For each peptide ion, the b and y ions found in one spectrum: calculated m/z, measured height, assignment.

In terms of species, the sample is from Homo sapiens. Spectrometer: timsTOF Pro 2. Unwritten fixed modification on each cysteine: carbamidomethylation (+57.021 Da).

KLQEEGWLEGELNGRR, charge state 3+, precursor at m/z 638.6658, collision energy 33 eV
m/z 708.355 intensidad 100 y12++ / m/z 401.220 intensidad 99 y7++ / m/z 893.448 intensidad 63 y15++ / m/z 685.352 intensidad 56 b6 / m/z 643.834 intensidad 55 y11++ / m/z 465.741 intensidad 50 y8++ / m/z 522.283 intensidad 46 y9++ / m/z 1286.660 intensidad 46 y11 /
m/z 772.876 intensidad 45 y13++ / m/z 871.431 intensidad 39 b7 / m/z 615.323 intensidad 37 y10++ / m/z 499.287 intensidad 31 b4 / m/z 242.186 intensidad 23 b2 / m/z 801.433 intensidad 22 y7 / m/z 628.330 intensidad 21 b5 / m/z 836.906 intensidad 20 y14++ /
m/z 870.439 intensidad 13 b15++ / m/z 1113.557 intensidad 11 b9

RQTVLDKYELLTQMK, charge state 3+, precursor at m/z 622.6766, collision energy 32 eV
m/z 713.394 intensidad 100 b6 / m/z 733.428 intensidad 80 y6 / m/z 507.260 intensidad 72 y4 / m/z 485.283 intensidad 70 b4 / m/z 1025.534 intensidad 70 y8 / m/z 386.215 intensidad 59 b3 / m/z 680.385 intensidad 55 b11++ / m/z 623.843 intensidad 50 b10++ /
m/z 278.153 intensidad 48 y2 / m/z 502.780 intensidad 47 b8++ / m/z 862.470 intensidad 47 y7 / m/z 598.367 intensidad 46 b5 / m/z 860.459 intensidad 43 b14++ / m/z 567.301 intensidad 41 b9++ / m/z 620.344 intensidad 35 y5 / m/z 855.461 intensidad 33 y14++ /
m/z 577.318 intensidad 29 y9++ / m/z 730.909 intensidad 29 b12++ / m/z 841.489 intensidad 27 b7 / m/z 406.212 intensidad 10 y3 / m/z 1153.629 intensidad 9 y9

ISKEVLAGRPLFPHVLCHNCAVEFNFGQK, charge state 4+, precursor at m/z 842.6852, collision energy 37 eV
m/z 477.790 intensidad 100 b9++ / m/z 968.484 intensidad 83 y8 / m/z 332.193 intensidad 61 y3 / m/z 869.415 intensidad 61 y7 / m/z 862.388 intensidad 59 y14++ / m/z 458.261 intensidad 52 b4 / m/z 1039.521 intensidad 52 y9 / m/z 670.413 intensidad 49 b6 /
m/z 1207.580 intensidad 49 y20++ / m/z 557.329 intensidad 42 b5 / m/z 656.393 intensidad 34 b12++ / m/z 657.301 intensidad 25 y11++ / m/z 740.373 intensidad 24 y6 / m/z 1199.551 intensidad 23 y10 / m/z 1028.070 intensidad 16 b18++ / m/z 725.830 intensidad 14 y12++ /
m/z 1313.594 intensidad 14 y11 / m/z 593.304 intensidad 11 y5 / m/z 741.451 intensidad 11 b7 / m/z 822.983 intensidad 11 b15++ / m/z 911.922 intensidad 11 y15++

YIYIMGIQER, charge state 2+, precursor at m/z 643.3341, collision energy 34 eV
m/z 846.450 intensidad 100 y7 / m/z 277.155 intensidad 81 b2 / m/z 602.326 intensidad 58 y5 / m/z 733.366 intensidad 53 y6 / m/z 440.218 intensidad 48 b3 / m/z 1009.514 intensidad 42 y8 / m/z 1122.598 intensidad 31 y9 / m/z 304.162 intensidad 8 y2